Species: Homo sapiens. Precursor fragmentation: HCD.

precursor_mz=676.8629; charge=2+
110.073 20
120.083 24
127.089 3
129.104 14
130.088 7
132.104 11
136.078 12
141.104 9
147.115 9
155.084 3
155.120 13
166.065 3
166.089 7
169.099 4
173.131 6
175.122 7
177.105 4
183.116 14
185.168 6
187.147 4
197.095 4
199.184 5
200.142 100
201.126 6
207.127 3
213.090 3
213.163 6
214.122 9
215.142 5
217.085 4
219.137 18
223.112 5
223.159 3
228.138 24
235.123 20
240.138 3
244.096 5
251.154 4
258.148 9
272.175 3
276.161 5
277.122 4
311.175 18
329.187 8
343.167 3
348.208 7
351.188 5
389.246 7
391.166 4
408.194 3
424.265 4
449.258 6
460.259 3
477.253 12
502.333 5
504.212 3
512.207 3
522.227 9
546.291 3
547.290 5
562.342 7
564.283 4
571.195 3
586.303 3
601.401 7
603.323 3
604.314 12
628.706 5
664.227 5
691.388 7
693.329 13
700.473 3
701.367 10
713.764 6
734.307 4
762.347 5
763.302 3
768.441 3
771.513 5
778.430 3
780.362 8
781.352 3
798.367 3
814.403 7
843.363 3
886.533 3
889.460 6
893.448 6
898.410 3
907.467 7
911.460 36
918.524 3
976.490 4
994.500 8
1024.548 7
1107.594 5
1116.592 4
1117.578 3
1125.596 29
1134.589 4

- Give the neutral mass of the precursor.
  Subtract 1.00728 from the m/z and multiply the result by 2: 1351.711 Da.

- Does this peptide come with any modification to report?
  Yes, specifically deamidation on Q10.

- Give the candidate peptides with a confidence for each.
  * NITLPHLESQ(deam)SL (very strong, 99%)

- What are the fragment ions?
  200.142,a2
911.460,y8
1125.596,y10
228.138,b2
110.073,imm(H)
311.175,b3-H2O
219.137,y2
693.329,internal-PHLESQ(deam)
477.253,internal-PHLE
132.104,y1
329.187,b3
348.208,internal-LPH
814.403,y7
1024.548,y9
893.448,y8-H2O
201.126,y2-H2O
449.258,internal-TLPH
1107.594,y10-H2O
1134.589,b10
424.265,b4-H2O
564.283,internal-PHLES
1116.592,b10-H2O
918.524,b8
1117.578,b10-NH3

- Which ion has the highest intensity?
  What appears at m/z 200.142 is a2, namely the first 2 residues (NI), charge 1+, minus CO.

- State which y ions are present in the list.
  y1, y2, y7, y8, y9 and y10.

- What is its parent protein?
  m7GpppX diphosphatase (DCPS, Q96C86), residues 160 to 171.

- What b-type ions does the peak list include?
  b2, b3, b8 and b10.